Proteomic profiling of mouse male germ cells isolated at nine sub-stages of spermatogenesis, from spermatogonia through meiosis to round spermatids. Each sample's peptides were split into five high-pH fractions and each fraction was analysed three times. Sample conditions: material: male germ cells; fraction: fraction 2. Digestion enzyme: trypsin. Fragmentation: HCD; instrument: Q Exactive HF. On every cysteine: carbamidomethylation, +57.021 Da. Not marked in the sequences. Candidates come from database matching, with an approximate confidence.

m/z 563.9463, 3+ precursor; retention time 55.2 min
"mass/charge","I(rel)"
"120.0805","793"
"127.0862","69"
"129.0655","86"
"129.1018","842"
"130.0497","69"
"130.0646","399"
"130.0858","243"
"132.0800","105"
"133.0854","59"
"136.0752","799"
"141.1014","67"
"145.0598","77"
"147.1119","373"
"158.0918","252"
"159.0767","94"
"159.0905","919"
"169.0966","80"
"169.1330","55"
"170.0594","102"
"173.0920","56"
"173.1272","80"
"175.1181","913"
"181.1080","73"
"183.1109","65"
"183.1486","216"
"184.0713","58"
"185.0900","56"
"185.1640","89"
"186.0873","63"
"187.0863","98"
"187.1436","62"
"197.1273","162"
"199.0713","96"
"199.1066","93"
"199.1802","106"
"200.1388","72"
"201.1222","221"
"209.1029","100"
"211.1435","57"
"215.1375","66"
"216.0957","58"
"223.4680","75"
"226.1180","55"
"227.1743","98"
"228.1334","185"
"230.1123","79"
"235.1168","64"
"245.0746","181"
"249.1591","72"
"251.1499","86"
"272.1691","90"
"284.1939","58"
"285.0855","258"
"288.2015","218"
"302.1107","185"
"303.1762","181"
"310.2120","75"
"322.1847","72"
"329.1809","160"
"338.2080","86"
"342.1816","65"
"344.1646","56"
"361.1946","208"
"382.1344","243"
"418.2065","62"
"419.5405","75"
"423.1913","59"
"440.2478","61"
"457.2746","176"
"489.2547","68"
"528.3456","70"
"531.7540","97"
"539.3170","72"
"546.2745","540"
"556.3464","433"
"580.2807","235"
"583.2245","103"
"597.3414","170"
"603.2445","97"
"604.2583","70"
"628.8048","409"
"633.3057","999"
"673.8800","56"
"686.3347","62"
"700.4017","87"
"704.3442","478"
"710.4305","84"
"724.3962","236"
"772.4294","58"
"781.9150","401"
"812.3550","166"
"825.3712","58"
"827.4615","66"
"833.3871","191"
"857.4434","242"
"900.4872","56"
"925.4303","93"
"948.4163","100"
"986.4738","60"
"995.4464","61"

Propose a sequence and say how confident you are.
{"KTNLVWDEASGQWR": "99%"}

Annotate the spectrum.
y1-NH3+	158.0918
imm(W)	159.0905
y1+	175.1181
internal ASG	216.0957
internal TNL	329.1809
y6-NH3++	344.1646
y2+	361.1946
b4-NH3+	440.2478
b4+	457.2746
y3+	489.2547
a5+	528.3456
b5-NH3+	539.3170
y4+	546.2745
b5+	556.3464
y5+	633.3057
y6-H2O+	686.3347
y6+	704.3442
y7+	833.3871
b7+	857.4434
y8+	948.4163

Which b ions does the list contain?
b4, b5 and b7.

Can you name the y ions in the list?
y1, y2, y3, y4, y5, y6, y7 and y8.

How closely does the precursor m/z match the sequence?
The computed m/z is 563.9496; the error is therefore -5.9 ppm.